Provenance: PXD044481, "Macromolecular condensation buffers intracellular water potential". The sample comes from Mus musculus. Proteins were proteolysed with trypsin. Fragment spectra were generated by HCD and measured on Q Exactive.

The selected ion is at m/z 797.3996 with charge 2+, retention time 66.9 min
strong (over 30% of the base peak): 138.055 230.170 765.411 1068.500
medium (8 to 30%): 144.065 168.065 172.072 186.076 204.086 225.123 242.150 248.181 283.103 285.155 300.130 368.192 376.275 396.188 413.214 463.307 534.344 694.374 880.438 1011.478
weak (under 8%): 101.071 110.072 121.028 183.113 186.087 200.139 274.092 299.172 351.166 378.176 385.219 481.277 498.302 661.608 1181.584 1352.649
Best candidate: LQGNIGMDAC[Carbamidomethyl]ASK[TMT6plex] (prob. 0.99)
Modified residues: carbamidomethylation on C10 and a TMT 6/10/11-plex tag on K13
Formula: C62[13C]4H113N18[15N]O22S2
Calculated monoisotopic mass: 1592.7854 Da
Precursor mass error: -0.4 ppm
Share of listed intensity explained: 58%
Taxon: Mus musculus
Measured neutral mass: 1592.785 Da
Peak identities: Imm-Q 101.071, int GN 172.072, int QG 186.087, b2-NH3 225.123, intact tag 230.170, b2 242.150, int GNI 285.155, b3 299.172, int QGN 300.130, y1 376.275, a4 385.219, b4-NH3 396.188, b4 413.214, y2 463.307, y3 534.344, y4 694.374, y5 765.411, y6 880.438, y7 1011.478, y8 1068.500, y9 1181.584, y11 1352.649